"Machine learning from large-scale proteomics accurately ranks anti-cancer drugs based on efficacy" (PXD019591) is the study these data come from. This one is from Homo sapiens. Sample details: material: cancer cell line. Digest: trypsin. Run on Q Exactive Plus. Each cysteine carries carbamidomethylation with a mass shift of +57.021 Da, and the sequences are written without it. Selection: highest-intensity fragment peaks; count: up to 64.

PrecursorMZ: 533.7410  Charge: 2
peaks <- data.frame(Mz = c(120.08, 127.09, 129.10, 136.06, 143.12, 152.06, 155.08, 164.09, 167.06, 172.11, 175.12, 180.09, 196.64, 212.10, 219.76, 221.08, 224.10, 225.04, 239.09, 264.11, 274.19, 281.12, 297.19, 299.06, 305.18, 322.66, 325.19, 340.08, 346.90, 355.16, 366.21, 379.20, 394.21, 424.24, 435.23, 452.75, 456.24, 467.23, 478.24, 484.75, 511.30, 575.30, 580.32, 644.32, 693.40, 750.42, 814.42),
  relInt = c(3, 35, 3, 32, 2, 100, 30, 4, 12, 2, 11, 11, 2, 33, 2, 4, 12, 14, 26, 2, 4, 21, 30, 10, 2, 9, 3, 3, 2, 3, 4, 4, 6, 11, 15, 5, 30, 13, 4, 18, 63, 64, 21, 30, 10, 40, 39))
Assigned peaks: 175.12 -> y1 +R | 274.19 -> y2 +V | 478.24 -> y4 +GM(ox) | 575.30 -> y5 +P | 155.08 -> b2 +GP | 212.10 -> b3 +G | 325.19 -> b4 +L | 511.30 -> y5-64 | 644.32 -> y6-98 | 322.66 -> y6-98(2+) | 379.20 -> y7-98(2+) | 814.42 -> y8-98 | 456.24 -> y9-98(2+) | 394.21 -> b5-98 | 127.09 -> a2 | 297.19 -> a4 | 484.75 -> precursor-98(2+)
ID: GPGLS(ph)PGM(ox)VR [highly likely, 95%]
Modified residues: phosphorylation on S5 and oxidation on M8
Formula: C41H72N13O16PS
Calculated mass: 1065.4678 Da
Explained intensity: 51%
Backbone bonds with an ion: 7 of 9
Taxon: Homo sapiens
Precursor neutral mass: 1065.467 Da
Order not shown by the fragments: G1-P2, G7-M8